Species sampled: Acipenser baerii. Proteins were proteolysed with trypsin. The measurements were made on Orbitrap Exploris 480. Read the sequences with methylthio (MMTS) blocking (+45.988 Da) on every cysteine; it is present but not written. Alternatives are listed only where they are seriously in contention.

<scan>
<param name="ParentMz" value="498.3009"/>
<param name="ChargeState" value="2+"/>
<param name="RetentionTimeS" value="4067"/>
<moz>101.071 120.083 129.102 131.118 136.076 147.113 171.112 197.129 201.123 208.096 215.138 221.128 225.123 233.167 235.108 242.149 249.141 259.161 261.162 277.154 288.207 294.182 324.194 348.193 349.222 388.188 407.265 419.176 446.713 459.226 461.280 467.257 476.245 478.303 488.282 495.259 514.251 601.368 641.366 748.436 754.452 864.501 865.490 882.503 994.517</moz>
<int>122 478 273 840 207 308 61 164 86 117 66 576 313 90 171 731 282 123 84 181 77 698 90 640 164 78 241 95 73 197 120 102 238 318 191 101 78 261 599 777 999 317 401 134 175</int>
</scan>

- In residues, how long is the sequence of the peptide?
  Residues: 8.

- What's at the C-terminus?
  Residue: lysine (K).

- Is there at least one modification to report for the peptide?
  No, there is none to report.

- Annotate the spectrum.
    147.113 y1 +K
  294.182 y2 +F
  407.265 y3 +L
  478.303 y4 +A
  641.366 y5 +Y
  754.452 y6 +I
  882.503 y7 +Q
  242.149 b2 +LQ
  129.102 y1-H2O
  277.154 y2-NH3
  461.280 y4-NH3
  865.490 y7-NH3
  225.123 b2-NH3
  233.167 internal-LF-CO
  235.108 internal-YA
  261.162 internal-LF
  348.193 internal-IYA
  495.259 internal-YALF
  101.071 Q immonium
  120.083 F immonium
  136.076 Y immonium

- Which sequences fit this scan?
  1. LQIYALFK, secure, 99%

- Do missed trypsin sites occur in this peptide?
  No missed cleavages.